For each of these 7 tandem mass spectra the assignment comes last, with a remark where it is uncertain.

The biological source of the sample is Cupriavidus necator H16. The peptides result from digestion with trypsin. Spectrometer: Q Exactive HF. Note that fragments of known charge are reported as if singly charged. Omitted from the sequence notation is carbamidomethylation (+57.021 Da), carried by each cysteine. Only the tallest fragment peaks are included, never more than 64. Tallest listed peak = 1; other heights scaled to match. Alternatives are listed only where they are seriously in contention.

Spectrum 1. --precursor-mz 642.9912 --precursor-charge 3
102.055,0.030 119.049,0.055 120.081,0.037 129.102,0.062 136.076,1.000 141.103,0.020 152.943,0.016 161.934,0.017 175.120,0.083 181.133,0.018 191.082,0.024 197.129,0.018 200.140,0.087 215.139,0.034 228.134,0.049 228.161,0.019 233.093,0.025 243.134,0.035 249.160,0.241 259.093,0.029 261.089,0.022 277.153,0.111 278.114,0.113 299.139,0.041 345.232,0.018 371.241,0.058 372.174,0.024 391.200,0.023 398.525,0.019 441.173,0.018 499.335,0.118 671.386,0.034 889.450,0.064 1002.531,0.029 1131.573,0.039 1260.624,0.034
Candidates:
1) LYYNLEEIW[Dioxidation]GDKPVR (prob. 90%)
Chemical formula: C89H131N21O27
Precursor mass error: -0.3 ppm
Share of listed intensity explained: 85%
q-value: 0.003
Protein match: Ribosomal silencing factor RsfS (rsfS, Q0KD63)
Position in protein: 96-110
Measured neutral mass: 1925.952 Da
Ion assignments:
| m/z | ion |
|---|---|
| 136.076 | imm(Y) |
| 249.160 | a2 |
| 499.335 | y4 |
| 278.114 | internal-YN |
| 277.153 | b2 |
| 200.140 | internal-NL-CO |
| 175.120 | y1 |
| 889.450 | y7 |
| 371.241 | y3 |
| 228.134 | internal-NL |
| 1131.573 | y9 |
| 243.134 | internal-LE |
| 215.139 | internal-LE-CO |
| 671.386 | y6 |
| 1260.624 | y10 |
| 102.055 | imm(E) |
| 259.093 | internal-EE |
| 1002.531 | y8 |
| 372.174 | internal-LEE |
| 391.200 | internal-YNL |
| 197.129 | internal-PV |

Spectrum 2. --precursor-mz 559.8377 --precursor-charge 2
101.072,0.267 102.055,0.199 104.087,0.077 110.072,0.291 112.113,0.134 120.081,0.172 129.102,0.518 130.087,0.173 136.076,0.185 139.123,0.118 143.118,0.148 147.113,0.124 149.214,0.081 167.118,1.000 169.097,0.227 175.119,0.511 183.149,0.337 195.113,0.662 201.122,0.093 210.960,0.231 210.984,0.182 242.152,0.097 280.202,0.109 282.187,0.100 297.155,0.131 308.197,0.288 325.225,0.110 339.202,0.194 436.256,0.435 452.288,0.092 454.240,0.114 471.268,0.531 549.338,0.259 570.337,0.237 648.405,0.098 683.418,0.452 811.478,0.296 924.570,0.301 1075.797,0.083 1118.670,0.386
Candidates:
1) [Delta:H(2)C(2)]-PALQLVPAQR (prob. 85%)
Precursor mass error: +0.1 ppm
Share of listed intensity explained: 64%
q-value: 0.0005
Protein match: Predicted RNA-binding protein containing KH domain (H16_A2449, Q0K8Y3)
Position in protein: 2-11
Measured neutral mass: 1117.661 Da
Ion assignments:
| m/z | ion |
|---|---|
| 167.118 | a2 |
| 195.113 | b2 |
| 471.268 | y4 |
| 175.119 | y1 |
| 683.418 | y6 |
| 436.256 | b4 |
| 1118.670 | parent |
| 924.570 | y8 |
| 811.478 | y7 |
| 308.197 | b3 |
| 101.072 | imm(Q) |
| 549.338 | b5 |
| 570.337 | y5 |
| 169.097 | internal-PA |
| 297.155 | internal-PAQ |
| 454.240 | y4-NH3 |
| 280.202 | a3 |
| 648.405 | b6 |
| 242.152 | internal-LQ |

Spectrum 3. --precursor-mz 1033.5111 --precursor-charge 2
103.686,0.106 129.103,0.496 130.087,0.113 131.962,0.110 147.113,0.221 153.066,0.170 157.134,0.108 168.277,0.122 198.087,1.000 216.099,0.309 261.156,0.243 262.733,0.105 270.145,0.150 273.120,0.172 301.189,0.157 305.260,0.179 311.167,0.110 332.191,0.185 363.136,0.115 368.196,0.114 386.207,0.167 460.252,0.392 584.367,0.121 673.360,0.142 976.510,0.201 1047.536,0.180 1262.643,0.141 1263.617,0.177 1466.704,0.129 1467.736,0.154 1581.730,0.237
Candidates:
1) GSALGVN[Deamidated]GFNTATTTNVQANK (prob. 95%)
Chemical formula: C86H140N26O33
Precursor mass error: +0.0 ppm
Share of listed intensity explained: 69%
Protein match: Porin (H16_A3402, Q0K6A1)
Position in protein: 357-377
Measured neutral mass: 2065.008 Da
Ion assignments:
| m/z | ion |
|---|---|
| 198.087 | b3-H2O |
| 129.103 | y1-H2O |
| 460.252 | y4 |
| 216.099 | b3 |
| 261.156 | y2 |
| 1581.730 | y15 |
| 147.113 | y1 |
| 976.510 | y9 |
| 332.191 | y3 |
| 1047.536 | y10 |
| 386.207 | b5 |
| 673.360 | y6 |
| 1262.643 | y12 |
| 1466.704 | y14 |
| 368.196 | b5-H2O |
| 130.087 | y1-NH3 |
| 311.167 | b4-H2O |

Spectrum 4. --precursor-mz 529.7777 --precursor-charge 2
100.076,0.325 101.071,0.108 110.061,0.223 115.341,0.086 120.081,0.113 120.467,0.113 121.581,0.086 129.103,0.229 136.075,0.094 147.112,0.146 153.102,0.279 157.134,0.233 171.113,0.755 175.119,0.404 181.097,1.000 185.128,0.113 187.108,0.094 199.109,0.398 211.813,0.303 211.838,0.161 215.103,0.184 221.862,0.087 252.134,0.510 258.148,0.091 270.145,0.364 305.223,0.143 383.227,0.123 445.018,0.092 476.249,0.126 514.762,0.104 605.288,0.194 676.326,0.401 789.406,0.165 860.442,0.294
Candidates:
1) [Delta:H(2)C(2)]-ATALAESVDR (prob. 85%)
Precursor mass error: +0.4 ppm
Share of listed intensity explained: 66%
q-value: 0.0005
Protein match: DUF5666 domain-containing protein (H16_A0496, Q0KEC5)
Position in protein: 103-112
Measured neutral mass: 1057.541 Da
Ion assignments:
| m/z | ion |
|---|---|
| 181.097 | b2-H2O |
| 171.113 | a2 |
| 252.134 | b3-H2O |
| 175.119 | y1 |
| 676.326 | y6 |
| 199.109 | b2 |
| 270.145 | b3 |
| 860.442 | y8 |
| 157.134 | internal-AL-CO |
| 605.288 | y5 |
| 215.103 | internal-VD |
| 789.406 | y7 |
| 476.249 | y4 |
| 383.227 | b4 |
| 185.128 | internal-AL |
| 187.108 | internal-SV |

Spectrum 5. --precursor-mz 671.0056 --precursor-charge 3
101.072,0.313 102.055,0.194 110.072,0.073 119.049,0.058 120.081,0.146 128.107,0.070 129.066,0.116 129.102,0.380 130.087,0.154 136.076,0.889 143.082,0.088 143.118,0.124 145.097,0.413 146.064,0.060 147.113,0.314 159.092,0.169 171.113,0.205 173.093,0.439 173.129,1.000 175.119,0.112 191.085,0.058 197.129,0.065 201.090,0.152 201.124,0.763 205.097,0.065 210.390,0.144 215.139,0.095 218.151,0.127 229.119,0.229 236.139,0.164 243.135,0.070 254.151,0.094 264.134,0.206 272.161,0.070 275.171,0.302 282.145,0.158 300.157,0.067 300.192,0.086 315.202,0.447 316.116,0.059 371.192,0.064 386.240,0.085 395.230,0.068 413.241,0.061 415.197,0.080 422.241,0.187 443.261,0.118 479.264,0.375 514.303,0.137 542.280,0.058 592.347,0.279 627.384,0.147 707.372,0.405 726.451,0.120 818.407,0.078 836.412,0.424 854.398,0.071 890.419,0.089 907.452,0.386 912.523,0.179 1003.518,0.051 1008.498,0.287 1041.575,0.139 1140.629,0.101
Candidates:
1) EK[Acetyl]IEQYGLTAEDLGFGAK (prob. 50%)
2) [Acetyl]-EKIEQYGLTAEDLGFGAK (prob. 40%)
Same sequence; the site is what is uncertain.
Protein match: H-NS histone family protein (H16_B0227, Q0K4P6)
Position in protein: 35-52
Measured neutral mass: 2009.995 Da
Ion assignments (top candidate):
| m/z | ion |
|---|---|
| 136.076 | imm(Y) |
| 201.124 | y2-NH3 |
| 173.093 | internal-TA |
| 836.412 | y8 |
| 145.097 | internal-TA-CO |
| 707.372 | y7 |
| 907.452 | y9 |
| 129.102 | y1-H2O |
| 479.264 | y5 |
| 147.113 | y1 |
| 101.072 | imm(Q) |
| 275.171 | y3 |
| 1008.498 | y10 |
| 592.347 | y6 |
| 229.119 | internal-DL |
| 171.113 | internal-GL |
| 102.055 | a1 |
| 422.241 | y4 |
| 282.145 | b2-H2O |
| 130.087 | y1-NH3 |
| 120.081 | imm(F) |
| 218.151 | y2 |
| 143.118 | imm(K(ac)) |
| 129.066 | internal-GA |
| 215.139 | internal-LT |
| 890.419 | b7 |
| 818.407 | y8-H2O |
| 272.161 | a2 |
| 243.135 | internal-IE |
| 395.230 | b3-H2O |
| 300.157 | b2 |
| 205.097 | internal-GF |
| 197.129 | internal-LT-H2O |
| 371.192 | internal-IEQ |
| 413.241 | b3 |
| 316.116 | internal-AED |
| 542.280 | b4 |
| 1003.518 | b8 |

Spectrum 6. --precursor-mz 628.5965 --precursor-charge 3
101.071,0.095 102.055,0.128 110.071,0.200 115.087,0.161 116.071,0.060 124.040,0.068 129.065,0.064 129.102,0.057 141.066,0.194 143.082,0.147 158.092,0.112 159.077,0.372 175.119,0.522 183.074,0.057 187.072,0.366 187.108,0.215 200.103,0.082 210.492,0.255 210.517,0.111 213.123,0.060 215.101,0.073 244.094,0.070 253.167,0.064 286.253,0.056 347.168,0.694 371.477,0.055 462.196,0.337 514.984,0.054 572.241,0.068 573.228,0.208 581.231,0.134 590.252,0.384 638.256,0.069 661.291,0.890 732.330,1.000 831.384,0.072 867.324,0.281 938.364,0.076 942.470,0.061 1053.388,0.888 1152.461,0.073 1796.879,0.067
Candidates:
1) GEAGEHGDGGADVAAQN[Deamidated]GDR (prob. 99%)
Chemical formula: C72H110N26O34
Precursor mass error: -0.1 ppm
Share of listed intensity explained: 86%
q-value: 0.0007
Protein match: Trigger factor (tig, Q0KBK5)
Position in protein: 156-175
Measured neutral mass: 1882.768 Da
Ion assignments:
| m/z | ion |
|---|---|
| 732.330 | y7 |
| 661.291 | y6 |
| 1053.388 | b12 |
| 347.168 | y3 |
| 175.119 | y1 |
| 590.252 | y5 |
| 159.077 | a2 |
| 187.072 | b2 |
| 462.196 | y4 |
| 867.324 | b10 |
| 187.108 | internal-DV-CO |
| 573.228 | y5-NH3 |
| 110.071 | imm(H) |
| 115.087 | internal-AA-CO |
| 143.082 | internal-AA |
| 581.231 | b6 |
| 102.055 | imm(E) |
| 158.092 | y1-NH3 |
| 101.071 | imm(Q) |
| 200.103 | internal-AQ |
| 938.364 | b11 |
| 1152.461 | b13 |
| 215.101 | internal-DV |
| 244.094 | internal-QN[Deamidated] |
| 638.256 | b7 |
| 572.241 | y5-H2O |
| 129.065 | internal-AG |

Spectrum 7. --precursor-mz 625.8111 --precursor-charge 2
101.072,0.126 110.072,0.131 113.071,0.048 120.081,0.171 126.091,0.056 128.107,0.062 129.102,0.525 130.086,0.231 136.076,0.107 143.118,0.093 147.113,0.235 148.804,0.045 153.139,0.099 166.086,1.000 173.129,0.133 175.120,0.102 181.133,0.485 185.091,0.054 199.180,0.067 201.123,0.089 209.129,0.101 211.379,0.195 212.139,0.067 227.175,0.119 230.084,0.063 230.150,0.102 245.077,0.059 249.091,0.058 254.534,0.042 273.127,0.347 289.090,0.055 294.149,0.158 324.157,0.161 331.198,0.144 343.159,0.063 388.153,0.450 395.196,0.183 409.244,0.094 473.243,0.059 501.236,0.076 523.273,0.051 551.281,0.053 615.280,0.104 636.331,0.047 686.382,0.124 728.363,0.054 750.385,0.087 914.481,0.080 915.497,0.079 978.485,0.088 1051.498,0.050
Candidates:
1) [Acetyl]-VMDLNLQTM[Oxidation]K (prob. 90%)
Chemical formula: C52H91N13O18S2
Precursor mass error: +2.4 ppm
Share of listed intensity explained: 44%
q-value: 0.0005
Protein match: Phasin (phaP2, Q7WXD2)
Position in protein: 34-43
Measured neutral mass: 1249.608 Da
Ion assignments:
| m/z | ion |
|---|---|
| 129.102 | y1-H2O |
| 388.153 | b3 |
| 273.127 | b2 |
| 147.113 | y1 |
| 130.086 | y1-NH3 |
| 395.196 | y3 |
| 294.149 | y2 |
| 331.198 | y3-CH4SO |
| 101.072 | imm(Q) |
| 686.382 | y6-CH4SO |
| 615.280 | b5 |
| 230.150 | y2-CH4SO |
| 978.485 | y8 |
| 750.385 | y6 |
| 501.236 | b4 |
| 343.159 | internal-DLN |
| 473.243 | a4 |
| 728.363 | b6 |
| 636.331 | y5 |